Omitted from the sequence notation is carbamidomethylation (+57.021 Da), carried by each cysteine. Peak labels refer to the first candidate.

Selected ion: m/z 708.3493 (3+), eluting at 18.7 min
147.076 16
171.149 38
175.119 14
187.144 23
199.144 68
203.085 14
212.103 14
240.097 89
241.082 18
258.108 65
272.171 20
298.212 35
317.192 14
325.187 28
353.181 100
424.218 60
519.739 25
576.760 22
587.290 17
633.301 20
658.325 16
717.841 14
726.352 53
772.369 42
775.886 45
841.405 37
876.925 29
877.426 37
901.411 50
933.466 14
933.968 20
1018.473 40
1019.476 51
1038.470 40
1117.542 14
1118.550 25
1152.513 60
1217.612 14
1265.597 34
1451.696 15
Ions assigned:
175.12  y1
272.17  y2
587.29  y5
658.33  y6
772.37  y7
901.41  y8
1038.47  y9
519.74  y9++
1152.51  y10
576.76  y10++
1265.60  y11
633.30  y11++
1451.70  y13
726.35  y13++
775.89  y14++
841.41  y15++
876.93  y16++
933.47  y17++
258.11  b2
717.84  y13-NH3++
240.10  b2-H2O
241.08  b2-NH3
353.18  b3-H2O
424.22  b4-H2O
203.09  internal AM
212.10  internal NP
877.43  y16++ isotope
933.97  y17++ isotope
Match: EQLAMVSVINHENASNNPR (very strong)
Chemical formula: C87H143N29O31S; Precursor error: +1.7 ppm; Share of listed intensity explained: 73%; Backbone bonds with an ion: 14 of 18; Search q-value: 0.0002; Source protein: Acetyl-CoA acetyltransferase (MTH_793, O26884); Location: 161-179; Precursor neutral mass: 2122.026 Da
Likely co-fragmented peptide: VVVVGGGNVAMDAAR (2+, m/z 707.88): b2 199.14, b3 298.21, y3 317.19, y11 1018.47, y12 1117.54

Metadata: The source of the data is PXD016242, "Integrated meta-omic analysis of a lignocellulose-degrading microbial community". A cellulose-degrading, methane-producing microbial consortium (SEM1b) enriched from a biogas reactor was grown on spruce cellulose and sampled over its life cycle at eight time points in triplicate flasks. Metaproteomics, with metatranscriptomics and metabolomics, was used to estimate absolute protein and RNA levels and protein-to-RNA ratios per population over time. Enzyme used for proteolysis: trypsin. Acquisition: HCD on Q Exactive.